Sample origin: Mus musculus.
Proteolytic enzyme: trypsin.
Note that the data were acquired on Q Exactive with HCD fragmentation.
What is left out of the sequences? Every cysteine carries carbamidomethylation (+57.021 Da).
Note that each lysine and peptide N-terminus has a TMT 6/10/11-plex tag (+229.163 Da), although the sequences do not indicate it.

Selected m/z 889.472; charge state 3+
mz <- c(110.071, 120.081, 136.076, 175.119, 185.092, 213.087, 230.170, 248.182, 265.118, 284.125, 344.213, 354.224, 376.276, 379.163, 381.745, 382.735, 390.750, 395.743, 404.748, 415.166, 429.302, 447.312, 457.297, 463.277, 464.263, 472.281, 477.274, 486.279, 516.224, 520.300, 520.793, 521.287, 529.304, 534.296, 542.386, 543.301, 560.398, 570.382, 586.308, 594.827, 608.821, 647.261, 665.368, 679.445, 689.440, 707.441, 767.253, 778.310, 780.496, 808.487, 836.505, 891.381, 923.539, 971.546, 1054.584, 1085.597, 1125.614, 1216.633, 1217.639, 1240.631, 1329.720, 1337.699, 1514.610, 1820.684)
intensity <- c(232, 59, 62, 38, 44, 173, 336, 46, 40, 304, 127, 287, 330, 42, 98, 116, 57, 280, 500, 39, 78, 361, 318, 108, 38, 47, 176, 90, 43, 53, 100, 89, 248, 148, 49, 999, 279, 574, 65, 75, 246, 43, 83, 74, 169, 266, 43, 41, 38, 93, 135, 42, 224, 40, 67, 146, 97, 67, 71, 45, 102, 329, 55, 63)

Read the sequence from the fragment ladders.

In neutral form, the 3+ precursor at m/z 889.472 has a mass of 2665.394 Da.

y series from the C-terminal end, starting value H2O + H+ (19.018):
y1 376.276: +357.258 = K(+229.16)
y2 447.312: +71.036 = A
y3 560.398: +113.086 = L/I
y4 689.440: +129.042 = E
y5 836.505: +147.065 = F
y6 923.539: +87.034 = S
y7 1054.584: +131.045 = M
y8 1125.614: +71.030 = A
y10 1337.699: +212.085 = a gap (could be D + P, in either order)
Delta mass, final y ion to intact peptide (MH+): 1328.70 = residues not identified by this step

The b ladder begins at 1.007 (a proton) and is read from the N-terminus:
b1 344.213: +343.206 = N with the terminal +229.16
b2 457.297: +113.084 = L/I
b3 570.382: +113.085 = L/I
b4 707.441: +137.059 = H
b5 808.487: +101.046 = T
b6 971.546: +163.059 = Y
b7 1085.597: +114.051 = N
b8 1216.633: +131.036 = M
b9 1329.720: +113.087 = L/I

Partial sequence: NLLHTYNML[212.085]AMSFELAK. L = Leu or Ile.

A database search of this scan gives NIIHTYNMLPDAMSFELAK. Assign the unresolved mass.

- PD: calculated 212.080, observed 212.085
Peptide mass: 2665.401 Da (calculated).

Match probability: 99%
Peaks accounted for: 110.07 is immonium H; 120.08 is immonium F; 136.08 is immonium Y; 185.09 is int PD-CO; 213.09 is int PD; 230.17 is cleaved tag; 265.12 is int TY; 284.13 is int PDA; 344.21 is b1; 354.22 is b4²⁺; 376.28 is y1; 379.16 is int TYN; 395.74 is b5-H2O²⁺; 404.75 is b5²⁺; 415.17 is int PDAM; 429.30 is a2; 447.31 is y2; 457.30 is b2; 477.27 is b6-H2O²⁺; 486.28 is b6²⁺; 516.22 is int HTYN; 534.30 is b7-H2O²⁺; 542.39 is a3; 543.30 is b7²⁺; 560.40 is y3; 570.38 is b3; 608.82 is b8²⁺; 665.37 is b9²⁺; 679.45 is a4; 689.44 is y4; 707.44 is b4; 780.50 is a5; 808.49 is b5; 836.51 is y5; 923.54 is y6; 971.55 is b6; 1054.58 is y7; 1085.60 is b7; 1125.61 is y8; 1216.63 is b8; 1217.64 is b8 iso1; 1329.72 is b9; 1337.70 is y10